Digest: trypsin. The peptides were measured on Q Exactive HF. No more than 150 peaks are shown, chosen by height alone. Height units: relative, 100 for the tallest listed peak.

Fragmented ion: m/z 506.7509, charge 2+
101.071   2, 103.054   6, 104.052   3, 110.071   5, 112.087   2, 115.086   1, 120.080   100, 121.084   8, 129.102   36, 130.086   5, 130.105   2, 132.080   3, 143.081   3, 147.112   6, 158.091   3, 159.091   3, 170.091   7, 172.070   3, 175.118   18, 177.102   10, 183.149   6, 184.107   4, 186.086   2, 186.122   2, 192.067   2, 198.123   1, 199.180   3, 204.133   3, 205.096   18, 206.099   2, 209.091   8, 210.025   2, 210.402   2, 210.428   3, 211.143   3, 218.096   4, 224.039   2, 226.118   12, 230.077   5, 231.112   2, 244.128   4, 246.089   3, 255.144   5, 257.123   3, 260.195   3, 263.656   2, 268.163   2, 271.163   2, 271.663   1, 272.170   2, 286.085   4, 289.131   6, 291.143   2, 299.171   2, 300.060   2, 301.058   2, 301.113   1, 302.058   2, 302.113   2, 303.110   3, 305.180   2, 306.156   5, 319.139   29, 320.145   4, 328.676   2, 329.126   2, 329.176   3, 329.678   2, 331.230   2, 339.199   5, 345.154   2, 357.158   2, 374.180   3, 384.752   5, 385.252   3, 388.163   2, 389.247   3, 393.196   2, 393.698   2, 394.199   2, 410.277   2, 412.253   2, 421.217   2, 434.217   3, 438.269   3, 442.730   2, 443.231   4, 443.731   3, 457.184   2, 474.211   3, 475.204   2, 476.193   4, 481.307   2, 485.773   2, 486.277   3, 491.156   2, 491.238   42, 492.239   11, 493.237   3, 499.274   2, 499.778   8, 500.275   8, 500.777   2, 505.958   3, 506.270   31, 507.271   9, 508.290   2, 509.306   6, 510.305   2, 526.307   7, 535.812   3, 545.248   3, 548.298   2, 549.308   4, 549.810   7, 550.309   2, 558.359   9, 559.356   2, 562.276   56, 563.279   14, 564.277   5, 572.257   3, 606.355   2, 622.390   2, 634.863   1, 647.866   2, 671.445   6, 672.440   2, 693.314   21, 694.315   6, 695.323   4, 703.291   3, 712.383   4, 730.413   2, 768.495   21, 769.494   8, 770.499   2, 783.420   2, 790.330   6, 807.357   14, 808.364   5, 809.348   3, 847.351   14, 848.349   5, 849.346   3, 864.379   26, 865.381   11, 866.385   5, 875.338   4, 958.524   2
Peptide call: DNAWHTLR [probable]
Mods: none | Elemental formula: C44H65N15O13 | Calculated mass: 1011.4886 Da | Precursor mass error: -1.4 ppm | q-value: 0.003 | Stretches of unproven order: D1-N2, T6-L7
Peak assignments:
| m/z | ion |
|---|---|
| 175.118 | y1 |
| 389.247 | y3 |
| 526.307 | y4 |
| 263.656 | y4 2+ |
| 712.383 | y5 |
| 783.420 | y6 |
| 230.077 | b2 |
| 301.113 | b3 |
| 158.091 | y1-NH3 |
| 255.144 | y4-NH3 2+ |
| 110.071 | H immonium |
| 112.087 | R-NH3 immonium |
| 159.091 | W immonium |
Apparently also in the isolation window: FGNMAGQMR, charge 2, m/z 506.23; its peaks: b2 205.096, y2 306.156, b3 319.139, y3 434.217, y4 491.238, y5 562.276, y6 693.314, y7 807.357, y8 864.379